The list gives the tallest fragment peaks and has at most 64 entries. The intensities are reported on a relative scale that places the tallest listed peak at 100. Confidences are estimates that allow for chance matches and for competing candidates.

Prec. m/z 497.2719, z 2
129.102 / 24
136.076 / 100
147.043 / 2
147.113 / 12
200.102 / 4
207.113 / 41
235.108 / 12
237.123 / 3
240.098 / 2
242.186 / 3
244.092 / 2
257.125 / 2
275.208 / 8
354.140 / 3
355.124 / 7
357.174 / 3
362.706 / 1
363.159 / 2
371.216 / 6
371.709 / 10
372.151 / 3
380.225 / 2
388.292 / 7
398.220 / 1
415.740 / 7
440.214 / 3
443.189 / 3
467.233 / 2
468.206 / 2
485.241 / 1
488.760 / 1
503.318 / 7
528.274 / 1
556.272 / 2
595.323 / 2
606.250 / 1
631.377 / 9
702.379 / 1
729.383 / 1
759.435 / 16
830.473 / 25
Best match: YAQQDLKK
Est. probability: 99%
Modifications: none
Explained intensity: 89%
Protein's organism: Homo sapiens
Measured neutral mass: 992.529 Da
Residues the ladder does not order: none
Annotation:
- y1 +K, 147.113
- y2 +K, 275.208
- y3 +L, 388.292
- y4 +D, 503.318
- y5 +Q, 631.377
- y6 +Q, 759.435
- y6 2+, 380.225
- y7 +A, 830.473
- y7 2+, 415.740
- b2 +YA, 235.108
- b5 +QQD, 606.250
- y1-H2O, 129.102
- y6-H2O 2+, 371.216
- y6-NH3 2+, 371.709
- a2, 207.113
- precursor-NH3 2+, 488.760
- AQ internal, 200.102
- LK internal, 242.186
- QD internal, 244.092
- QQ internal, 257.125
- QDL internal, 357.174
- QQD internal, 372.151
- AQQD internal, 443.189
- imm. Y, 136.076

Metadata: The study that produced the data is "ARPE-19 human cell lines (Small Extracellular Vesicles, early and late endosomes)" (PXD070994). Species: Homo sapiens. Sample details: strain: ARPE-19; material: small extracellular vesicles. Proteolysis was carried out with trypsin. Acquired on Q Exactive HF.